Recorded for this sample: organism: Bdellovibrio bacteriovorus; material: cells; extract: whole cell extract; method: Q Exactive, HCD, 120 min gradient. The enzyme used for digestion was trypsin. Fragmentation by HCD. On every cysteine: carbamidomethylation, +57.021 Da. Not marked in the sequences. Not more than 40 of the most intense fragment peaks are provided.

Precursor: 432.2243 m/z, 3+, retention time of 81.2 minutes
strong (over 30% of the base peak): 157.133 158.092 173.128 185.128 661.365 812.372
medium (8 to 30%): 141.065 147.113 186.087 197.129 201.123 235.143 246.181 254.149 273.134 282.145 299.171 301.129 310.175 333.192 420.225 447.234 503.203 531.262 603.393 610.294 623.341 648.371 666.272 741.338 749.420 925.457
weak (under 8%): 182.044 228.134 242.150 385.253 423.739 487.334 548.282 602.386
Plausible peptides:
1. ALNALAMYHYK: confident, 99%
Chemical formula: C60H91N15O15S; Theoretical neutral mass: 1293.6540 Da; Error: -2.2 ppm; Matched intensity: 56%; Bonds covered: 9 of 10; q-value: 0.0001; Order not shown by the fragments: A1-L2
Fragment annotation: 147.113 [y1]; 310.175 [y2]; 447.234 [y3]; 610.294 [y4]; 741.338 [y5]; 812.372 [y6]; 925.457 [y7]; 185.128 [b2]; 299.171 [b3]; 282.145 [b3-17]; 157.133 [a2]; 158.092 [int(NA-28)]; 186.087 [int(NA)]; 228.134 [int(LN)]; 273.134 [int(YH-28)]; 301.129 [int(YH)]; 503.203 [int(AMYH)]